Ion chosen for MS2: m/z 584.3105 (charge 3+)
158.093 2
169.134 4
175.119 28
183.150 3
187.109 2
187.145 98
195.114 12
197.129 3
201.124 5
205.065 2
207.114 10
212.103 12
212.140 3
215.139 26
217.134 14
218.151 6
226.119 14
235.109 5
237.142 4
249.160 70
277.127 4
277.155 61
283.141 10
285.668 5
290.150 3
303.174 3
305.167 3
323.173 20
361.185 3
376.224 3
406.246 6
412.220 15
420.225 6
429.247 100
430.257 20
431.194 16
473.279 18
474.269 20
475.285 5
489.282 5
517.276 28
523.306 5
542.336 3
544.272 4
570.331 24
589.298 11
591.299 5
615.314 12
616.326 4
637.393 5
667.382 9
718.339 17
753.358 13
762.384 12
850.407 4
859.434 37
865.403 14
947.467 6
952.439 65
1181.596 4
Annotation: 218.151 = y2 +AK, 429.247 = y4 +PN, 544.272 = y5 +D, 615.314 = y6 +A, 762.384 = y7 +F, 859.434 = y8 +P, 1181.596 = y11 +PPQ, 591.299 = y11 2+, 277.155 = b2 +IY, 376.224 = b3 +V, 473.279 = b4 +P, 570.331 = b5 +P, 667.382 = b6 +P, 201.124 = y2-NH3, 412.220 = y4-NH3, 249.160 = a2, 542.336 = a5, 169.134 = int. VP-CO, 195.114 = int. PP, 197.129 = int. VP, 212.103 = int. PN, 226.119 = int. PQ, 283.141 = int. PNA, 323.173 = int. PPQ, 420.225 = int. PPPQ, 431.194 = int. PFAD, 517.276 = int. PPPPQ
Match: IYVPPPPQPFADPNAK (prob. 99%)
Modified residues: none
Formula: C84H123N19O22
Monoisotopic mass: 1749.9090 Da
Precursor mass error: +0.4 ppm
Explained intensity: 55%
Measured neutral mass: 1749.910 Da
Order taken from the database: I1-Y2, P7-Q8, P13-N14, A15-K16

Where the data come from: The sample: organism: Thalassiosira pseudonana; strain: CCMP1335; material: whole cells; treatment: cobalt added (no zinc); time: log phase; medium: EDTA-buffered trace metal seawater medium. Proteins were cut into peptides with trypsin. Run on Q Exactive.